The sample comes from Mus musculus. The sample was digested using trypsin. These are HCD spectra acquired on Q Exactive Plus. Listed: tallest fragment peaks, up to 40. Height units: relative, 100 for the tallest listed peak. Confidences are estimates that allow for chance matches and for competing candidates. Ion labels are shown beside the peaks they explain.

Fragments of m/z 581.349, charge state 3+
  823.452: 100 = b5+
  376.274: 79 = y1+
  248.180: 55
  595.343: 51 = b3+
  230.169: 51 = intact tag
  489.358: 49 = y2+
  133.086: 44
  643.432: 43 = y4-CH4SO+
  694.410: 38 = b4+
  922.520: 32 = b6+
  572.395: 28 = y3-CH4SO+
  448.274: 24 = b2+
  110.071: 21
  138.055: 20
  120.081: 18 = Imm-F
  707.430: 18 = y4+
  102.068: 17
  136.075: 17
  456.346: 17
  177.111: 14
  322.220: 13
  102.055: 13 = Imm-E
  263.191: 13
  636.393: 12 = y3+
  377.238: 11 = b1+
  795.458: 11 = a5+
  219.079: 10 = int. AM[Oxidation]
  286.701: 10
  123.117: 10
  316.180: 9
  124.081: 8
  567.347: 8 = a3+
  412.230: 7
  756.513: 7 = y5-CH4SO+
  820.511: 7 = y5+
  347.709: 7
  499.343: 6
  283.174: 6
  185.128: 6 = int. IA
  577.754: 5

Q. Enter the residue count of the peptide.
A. Its length is 11 residues.

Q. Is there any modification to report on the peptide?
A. Yes. Present: a TMT 6/10/11-plex tag on the N-terminus, oxidation on M9 and a TMT 6/10/11-plex tag on K11.

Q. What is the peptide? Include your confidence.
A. [TMT6plex]-FAFVEVIAM[Oxidation]IK[TMT6plex]
Reliability: 99%